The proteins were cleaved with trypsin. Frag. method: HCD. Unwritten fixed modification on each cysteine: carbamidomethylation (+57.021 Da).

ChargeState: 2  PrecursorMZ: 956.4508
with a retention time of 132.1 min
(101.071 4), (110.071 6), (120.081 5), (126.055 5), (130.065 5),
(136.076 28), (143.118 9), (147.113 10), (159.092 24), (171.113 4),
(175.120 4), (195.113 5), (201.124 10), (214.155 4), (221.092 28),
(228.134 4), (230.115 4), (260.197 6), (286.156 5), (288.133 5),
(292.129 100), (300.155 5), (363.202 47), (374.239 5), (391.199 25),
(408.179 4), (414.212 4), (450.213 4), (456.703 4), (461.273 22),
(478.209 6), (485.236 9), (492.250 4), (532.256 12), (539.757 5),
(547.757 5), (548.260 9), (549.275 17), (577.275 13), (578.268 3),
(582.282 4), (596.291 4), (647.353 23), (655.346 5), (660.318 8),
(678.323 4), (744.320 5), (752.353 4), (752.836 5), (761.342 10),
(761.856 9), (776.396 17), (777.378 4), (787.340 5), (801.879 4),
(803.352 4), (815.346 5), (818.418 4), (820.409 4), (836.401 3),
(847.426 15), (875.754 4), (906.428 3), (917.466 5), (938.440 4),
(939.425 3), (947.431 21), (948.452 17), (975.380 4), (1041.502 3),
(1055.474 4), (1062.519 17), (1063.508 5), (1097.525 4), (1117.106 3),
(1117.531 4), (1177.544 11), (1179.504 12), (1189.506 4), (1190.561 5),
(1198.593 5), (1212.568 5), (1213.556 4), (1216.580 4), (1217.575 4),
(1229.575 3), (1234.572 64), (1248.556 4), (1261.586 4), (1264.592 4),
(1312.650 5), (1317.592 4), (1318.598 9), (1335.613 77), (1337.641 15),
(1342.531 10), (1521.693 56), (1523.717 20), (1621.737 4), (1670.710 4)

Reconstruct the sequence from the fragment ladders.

Precursor (2+) at m/z 956.4508: neutral mass 1910.887 Da.

Take water plus a proton (19.018) as the start and read the y series from the C-terminus:
y1 147.113: +128.095 = K
y2 260.197: +113.084 = L/I
y3 374.239: +114.042 = N
y4 461.273: +87.034 = S
y5 647.353: +186.080 = W
y6 776.396: +129.043 = E
y7 847.426: +71.030 = A
y9 1062.519: +215.093 = a gap, perhaps N + T, or Q + S
y10 1177.544: +115.025 = D
y11 1234.572: +57.028 = G
y12 1335.613: +101.041 = T
y13 1521.693: +186.080 = W
Remainder from the last y ion to MH+: 390.20 = an unresolved gap

The b series is read from the N-terminus and starts from a proton (1.007):
b2 221.092: +220.085 = a gap, perhaps G + Y
b3 292.129: +71.037 = A
b4 391.199: +99.070 = V
b5 577.275: +186.076 = W
b6 678.323: +101.048 = T

The steps fix <gap 220.085>AVWTGD<gap 215.093>AEWSNLK, where a mass stands for residues that they leave open. Read L as L or I.

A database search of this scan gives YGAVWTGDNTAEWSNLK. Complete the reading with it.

220.085: YG, 220.085 by calculation
215.093: NT, 215.091 by calculation
The peptide's calculated mass is 1910.880 Da.

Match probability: 99%
Interpreted peaks: 292.129 [b3+], 1335.613 [y12+], 1234.572 [y11+], 1521.693 [y13+], 363.202 [a4+], 221.092 [b2+], 136.076 [imm Y], 391.199 [b4+], 159.092 [imm W], 647.353 [y5+], 461.273 [y4+], 947.431 [parent-H2O++], 776.396 [y6+], 1062.519 [y9+], 847.426 [y7+], 577.275 [b5+], 1177.544 [y10+], 147.113 [y1+], 761.342 [y13++], 1318.598 [y12-NH3+], 143.118 [int(AV-CO)], 660.318 [b6-H2O+], 260.197 [y2+], 752.836 [y13-NH3++], 286.156 [int(VW)], 288.133 [int(WT)], 374.239 [y3+], 228.134 [int(NL)], 801.879 [y14-H2O++], 752.353 [y13-H2O++], 171.113 [int(AV)], 414.212 [int(GAVW)], 678.323 [b6+], 1317.592 [y12-H2O+]